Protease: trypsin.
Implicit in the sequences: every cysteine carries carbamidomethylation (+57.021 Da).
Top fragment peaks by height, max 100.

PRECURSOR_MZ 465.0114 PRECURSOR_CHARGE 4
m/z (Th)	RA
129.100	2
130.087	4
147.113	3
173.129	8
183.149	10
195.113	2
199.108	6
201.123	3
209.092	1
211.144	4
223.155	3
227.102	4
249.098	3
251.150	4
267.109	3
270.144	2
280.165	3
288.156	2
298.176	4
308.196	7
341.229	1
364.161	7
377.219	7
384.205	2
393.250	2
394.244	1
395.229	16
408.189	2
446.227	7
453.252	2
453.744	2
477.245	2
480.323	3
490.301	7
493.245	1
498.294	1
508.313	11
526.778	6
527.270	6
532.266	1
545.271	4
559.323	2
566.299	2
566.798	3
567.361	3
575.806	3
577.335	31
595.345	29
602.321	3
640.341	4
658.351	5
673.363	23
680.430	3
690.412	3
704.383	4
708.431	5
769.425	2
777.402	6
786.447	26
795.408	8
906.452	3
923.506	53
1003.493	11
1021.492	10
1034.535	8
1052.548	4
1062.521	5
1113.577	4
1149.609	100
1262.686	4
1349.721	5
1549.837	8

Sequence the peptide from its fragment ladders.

For the precursor at m/z 465.0114 in charge state 4+, the neutral mass is 1856.016 Da.

From the C-terminus, the y series, with water plus one proton (19.018) as its origin:
y1 147.113: +128.095 = K
y ion 446.227: +299.114 = a gap of unknown composition
y ion 602.321: +156.094 = R
y ion 673.363: +71.042 = A
y ion 786.447: +113.084 = L/I
y ion 923.506: +137.059 = H
y ion 1052.548: +129.042 = E
y ion 1149.609: +97.061 = P
y ion 1262.686: +113.077 = L/I
y ion 1349.721: +87.035 = S
y ion 1549.837: +200.116 = a gap that may be L/I + S, or T + V (this step gives no order)
From the final y ion to the whole peptide (MH+): 307.19 = a gap of unknown composition

Starting from a proton (1.007), the b series reads from the N-terminus:
b2 195.113: +194.106 = possibly P + P
b3 308.196: +113.083 = L/I
b4 395.229: +87.033 = S
b5 508.313: +113.084 = L/I
b6 595.345: +87.032 = S
b7 708.431: +113.086 = L/I

Reading, N- to C-terminus: [194.106 Da]LSLSLPEHLAR[299.114 Da]K (unresolved stretches are given as masses). L stands for leucine or isoleucine, which have the same mass.

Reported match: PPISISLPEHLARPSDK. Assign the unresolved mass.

194.106 = PP (calculated 194.106)
299.114 = PSD (calculated 299.112)
The peptide's calculated mass is 1856.016 Da.

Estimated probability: 0.99
Interpreted peaks: 130.087 = y_1-NH3; 147.113 = y_1; 173.129 = IS-CO internal; 183.149 = PI-CO internal; 195.113 = b_2; 199.108 = PE-CO internal; 201.123 = IS internal; 209.092 = PE-H2O internal; 211.144 = PI internal; 223.155 = HL-CO internal; 227.102 = PE internal; 249.098 = EH-H2O internal; 251.150 = HL internal; 267.109 = EH internal; 270.144 = SIS-H2O internal; 280.165 = PIS-H2O internal; 288.156 = SIS internal; 298.176 = PIS internal; 308.196 = b_3; 341.229 = LAR internal; 364.161 = PEH internal; 377.219 = b_4-H2O; 395.229 = b_4; 446.227 = y_4; 453.252 = y_8-H2O++; 453.744 = y_8-NH3++; 477.245 = LPEH internal; 490.301 = b_5-H2O; 498.294 = PISIS internal; 508.313 = b_5; 526.778 = y_9++; 566.299 = y_10-H2O++; 577.335 = b_6-H2O; 595.345 = b_6; 602.321 = y_5; 673.363 = y_6; 680.430 = a_7; 690.412 = b_7-H2O; 704.383 = PEHLAR internal; 708.431 = b_7; 769.425 = y_7-NH3; 786.447 = y_7; 923.506 = y_8; 1034.535 = y_9-H2O; 1052.548 = y_9; 1149.609 = y_10; 1262.686 = y_11; 1349.721 = y_12; 1549.837 = y_14